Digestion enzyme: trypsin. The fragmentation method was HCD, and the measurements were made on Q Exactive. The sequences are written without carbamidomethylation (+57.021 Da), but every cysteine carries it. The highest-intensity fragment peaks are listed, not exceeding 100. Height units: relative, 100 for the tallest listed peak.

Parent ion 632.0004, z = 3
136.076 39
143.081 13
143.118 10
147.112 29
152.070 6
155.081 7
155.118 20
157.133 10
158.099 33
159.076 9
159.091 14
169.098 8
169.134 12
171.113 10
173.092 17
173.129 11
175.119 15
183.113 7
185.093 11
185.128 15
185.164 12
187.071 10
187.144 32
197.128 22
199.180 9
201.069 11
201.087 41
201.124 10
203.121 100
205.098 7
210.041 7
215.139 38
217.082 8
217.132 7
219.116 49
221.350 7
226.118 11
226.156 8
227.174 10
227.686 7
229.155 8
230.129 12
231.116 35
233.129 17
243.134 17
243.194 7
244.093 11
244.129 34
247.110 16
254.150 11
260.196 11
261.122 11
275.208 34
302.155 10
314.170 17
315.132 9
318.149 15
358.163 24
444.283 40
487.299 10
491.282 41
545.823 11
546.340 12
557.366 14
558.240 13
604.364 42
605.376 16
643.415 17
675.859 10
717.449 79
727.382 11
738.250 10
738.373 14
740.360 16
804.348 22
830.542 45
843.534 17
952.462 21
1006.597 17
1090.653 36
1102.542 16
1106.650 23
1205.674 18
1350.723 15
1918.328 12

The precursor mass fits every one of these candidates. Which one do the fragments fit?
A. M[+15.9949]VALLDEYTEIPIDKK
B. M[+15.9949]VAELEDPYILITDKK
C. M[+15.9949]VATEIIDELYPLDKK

Candidate B.

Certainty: 0.99
Fragment ions: y6 717.449, a2 219.116, y7 830.542, y5 604.364, y4 491.282, immonium Y 136.076, y9 1090.653, y2 275.208, y1 147.112, internal LED 358.163, b7 804.348, y10 1205.674, internal AEL 314.170, b2 247.110, b3 318.149, b3-CH4SO 254.150, y9²⁺ 545.823, b2-CH4SO 183.113